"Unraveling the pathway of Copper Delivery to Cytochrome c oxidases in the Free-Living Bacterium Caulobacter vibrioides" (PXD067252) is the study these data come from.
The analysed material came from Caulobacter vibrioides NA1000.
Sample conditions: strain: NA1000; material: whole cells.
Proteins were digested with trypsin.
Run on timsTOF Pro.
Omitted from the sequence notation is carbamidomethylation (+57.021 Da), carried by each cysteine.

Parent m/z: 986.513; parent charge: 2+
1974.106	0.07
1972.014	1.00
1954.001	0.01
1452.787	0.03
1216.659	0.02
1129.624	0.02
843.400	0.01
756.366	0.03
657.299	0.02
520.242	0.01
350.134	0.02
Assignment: GYEVAHVSGLEQALETLR 0.90
Modified residues: none; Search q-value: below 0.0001; Source protein: Two-component response regulator protein (CCNA_01845, A0A0H3C8Y0); Location: 28-45; Taxon: Caulobacter vibrioides
Labelled peaks:
1974.106	0.07 = ?
1972.014	1.00 = p
1954.001	0.01 = ?
1452.787	0.03 = y13
1216.659	0.02 = y11
1129.624	0.02 = y10
843.400	0.01 = b8
756.366	0.03 = b7
657.299	0.02 = b6
520.242	0.01 = b5
350.134	0.02 = b3